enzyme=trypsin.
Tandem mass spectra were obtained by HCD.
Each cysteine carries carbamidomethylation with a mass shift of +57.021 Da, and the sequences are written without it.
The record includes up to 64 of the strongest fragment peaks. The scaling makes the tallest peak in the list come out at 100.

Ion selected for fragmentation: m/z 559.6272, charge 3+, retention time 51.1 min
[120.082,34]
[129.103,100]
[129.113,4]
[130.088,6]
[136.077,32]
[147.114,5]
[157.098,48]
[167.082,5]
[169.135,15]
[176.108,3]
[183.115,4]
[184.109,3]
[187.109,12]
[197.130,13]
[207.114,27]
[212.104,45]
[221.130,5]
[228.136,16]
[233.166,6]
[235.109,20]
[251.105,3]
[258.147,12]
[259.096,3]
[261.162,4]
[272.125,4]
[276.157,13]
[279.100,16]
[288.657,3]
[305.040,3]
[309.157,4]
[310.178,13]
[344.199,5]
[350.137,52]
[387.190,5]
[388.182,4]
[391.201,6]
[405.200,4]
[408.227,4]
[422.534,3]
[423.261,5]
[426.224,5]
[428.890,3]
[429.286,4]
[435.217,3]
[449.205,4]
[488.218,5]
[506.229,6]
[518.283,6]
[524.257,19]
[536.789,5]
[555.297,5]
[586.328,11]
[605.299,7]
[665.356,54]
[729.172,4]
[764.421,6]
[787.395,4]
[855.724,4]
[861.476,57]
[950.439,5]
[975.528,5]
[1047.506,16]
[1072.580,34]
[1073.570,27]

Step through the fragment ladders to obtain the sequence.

The neutral mass is 1675.860 Da for the 3+ precursor at m/z 559.6272.

Reading from the C-terminal end, the y series starts at water plus a proton (19.018):
y1 147.114: +128.096 = K
y2 276.157: +129.043 = a gap consistent with E
y3 405.200: +129.043 = E
y4 518.283: +113.083 = L/I
y5 665.356: +147.073 = F
y6 764.421: +99.065 = V
y7 861.476: +97.055 = P
y8 975.528: +114.052 = N
y9 1072.580: +97.052 = P
Whole peptide (MH+) minus the last y ion: 604.29 = a gap, not read here

In the b series, reading runs from the N-terminus and begins at a proton (1.007):
b 157.098: +156.091 = a mass that would fit R, or G + V
b 228.136: +71.038 = A
b 391.201: +163.065 = Y
b 506.229: +115.028 = D
b 605.299: +99.070 = V

That gives [gap 156.091]AYDVPNPVFLE[gap 129.043]K; these steps do not settle the rest. L is written for L/I.

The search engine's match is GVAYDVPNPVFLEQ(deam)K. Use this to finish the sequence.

156.091 Da is GV, whose residues add up to 156.090.
129.043 Da is Q(deam), whose residues add up to 129.043.
Calculated mass 1675.846 Da; observed 1675.860 Da.

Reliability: 99%
Labelled peaks: 147.11 (y1); 276.16 (y2); 405.20 (y3); 518.28 (y4); 665.36 (y5); 764.42 (y6); 861.48 (y7); 975.53 (y8); 1072.58 (y9); 536.79 (y9++); 586.33 (y10++); 157.10 (b2); 228.14 (b3); 391.20 (b4); 506.23 (b5); 605.30 (b6); 130.09 (y1-NH3); 258.15 (y2-H2O); 387.19 (y3-H2O); 488.22 (b5-H2O); 129.10 (a2); 169.14 (internal VP-CO); 184.11 (internal PN-CO); 197.13 (internal VP); 207.11 (internal AY-CO); 212.10 (internal PN); 233.17 (internal FL-CO); 235.11 (internal AY); 251.11 (internal YD-CO); 259.10 (internal EQ(deam)); 261.16 (internal FL); 279.10 (internal YD); 309.16 (internal PNP); 344.20 (internal PVF); 350.14 (internal AYD); 408.23 (internal VPNP); 449.21 (internal VAYD); 555.30 (internal PNPVF); 120.08 (Imm-F); 136.08 (Imm-Y)